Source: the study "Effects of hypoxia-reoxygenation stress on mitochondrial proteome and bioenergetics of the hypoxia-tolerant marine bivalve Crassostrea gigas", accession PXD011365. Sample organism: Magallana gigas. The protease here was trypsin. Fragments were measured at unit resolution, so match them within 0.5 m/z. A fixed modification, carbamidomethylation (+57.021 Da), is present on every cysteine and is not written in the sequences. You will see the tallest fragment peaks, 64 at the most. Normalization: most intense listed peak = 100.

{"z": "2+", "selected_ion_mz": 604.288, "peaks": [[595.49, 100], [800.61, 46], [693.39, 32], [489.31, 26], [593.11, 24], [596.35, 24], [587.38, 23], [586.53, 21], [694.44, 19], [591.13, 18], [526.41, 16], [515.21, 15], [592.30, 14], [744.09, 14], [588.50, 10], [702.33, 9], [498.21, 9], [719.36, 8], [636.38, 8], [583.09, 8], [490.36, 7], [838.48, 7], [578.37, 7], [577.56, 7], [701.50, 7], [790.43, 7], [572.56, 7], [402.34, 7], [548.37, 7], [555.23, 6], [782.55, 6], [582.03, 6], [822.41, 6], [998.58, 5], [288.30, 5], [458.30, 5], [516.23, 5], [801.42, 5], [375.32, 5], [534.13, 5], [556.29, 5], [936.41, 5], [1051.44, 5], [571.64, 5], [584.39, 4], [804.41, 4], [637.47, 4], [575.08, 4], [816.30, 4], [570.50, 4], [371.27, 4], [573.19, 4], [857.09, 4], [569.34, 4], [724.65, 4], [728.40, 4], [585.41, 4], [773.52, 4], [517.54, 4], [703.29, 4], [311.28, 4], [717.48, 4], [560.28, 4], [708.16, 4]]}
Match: GVDNEGFSNIR
Confidence: very high, 99%
Modifications: none
Elemental formula: C50H78N16O19
Calculated mass: 1206.5629 Da
Explained intensity: 45%
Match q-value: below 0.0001
Order not fixed by the main ion series: G1-V2, I10-R11
Ions assigned: y2 at 288.30 | y3 at 402.34 | y4 at 489.31 | y5 at 636.38 | y6 at 693.39 | y7 at 822.41 | y8 at 936.41 | y9 at 1051.44 | y9 2+ at 526.41 | b5 at 515.21 | b7 at 719.36 | y7-H2O at 804.41 | b5-NH3 at 498.21 | b6-NH3 at 555.23 | b7-NH3 at 702.33 | parent-H2O 2+ at 595.49 | y4 iso1 at 490.36 | b5 iso1 at 516.23 | y6 iso1 at 694.44 | b7-NH3 iso1 at 703.29